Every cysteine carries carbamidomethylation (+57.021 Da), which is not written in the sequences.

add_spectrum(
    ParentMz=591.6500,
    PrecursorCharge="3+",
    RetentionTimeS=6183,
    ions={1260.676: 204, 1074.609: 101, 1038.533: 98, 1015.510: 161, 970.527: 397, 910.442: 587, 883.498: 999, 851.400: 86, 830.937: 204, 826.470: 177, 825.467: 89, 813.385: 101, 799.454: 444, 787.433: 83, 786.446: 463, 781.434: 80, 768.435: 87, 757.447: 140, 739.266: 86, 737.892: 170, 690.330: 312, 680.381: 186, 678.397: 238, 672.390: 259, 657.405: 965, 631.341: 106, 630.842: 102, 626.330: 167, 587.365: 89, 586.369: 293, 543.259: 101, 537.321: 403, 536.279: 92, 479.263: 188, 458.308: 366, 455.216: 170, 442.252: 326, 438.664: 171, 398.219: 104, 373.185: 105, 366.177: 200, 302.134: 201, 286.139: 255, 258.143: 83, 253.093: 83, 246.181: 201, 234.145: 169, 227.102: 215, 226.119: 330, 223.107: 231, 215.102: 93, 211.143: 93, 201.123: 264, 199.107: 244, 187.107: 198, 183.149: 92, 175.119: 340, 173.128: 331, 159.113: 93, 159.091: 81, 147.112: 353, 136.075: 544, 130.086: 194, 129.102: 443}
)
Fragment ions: 883.50 y8, 657.41 y6, 786.45 y7, 970.53 y9, 458.31 y4, 175.12 y1, 442.25 y8 2+, 690.33 b6, 586.37 y5, 479.26 b5-CH4SO, 626.33 b6-CH4SO, 373.19 internal PQF, 543.26 b5, 768.44 y7-H2O
Proposed peptide: LGM(ox)PQFLSPEAQGLLR
Estimated confidence: almost certain, 99%
Next best: none found
Modifications: oxidation on M3 | Calculated monoisotopic mass: 1771.9291 Da | Precursor mass error: -0.5 ppm | Intensity explained: 34% | Cleavages seen: 9 of 15 | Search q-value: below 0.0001 | Protein match: non-specific serine/threonine protein kinase (MEDL_26216, A0A8S3RZG8) | Observed mass: 1771.928 Da | Order not fixed by the main ion series: L1-Q5, G13-L15

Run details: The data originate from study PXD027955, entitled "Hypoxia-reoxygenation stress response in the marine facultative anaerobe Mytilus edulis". Source organism: Mytilus edulis. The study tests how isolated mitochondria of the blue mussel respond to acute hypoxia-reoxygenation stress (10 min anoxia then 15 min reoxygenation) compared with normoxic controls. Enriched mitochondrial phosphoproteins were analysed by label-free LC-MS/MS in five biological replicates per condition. Experimental condition: material: digestive gland mitochondria; extract: phosphoprotein enrichment; treatment: normoxic control. The peptides result from digestion with trypsin. Acquisition instrument: Q Exactive.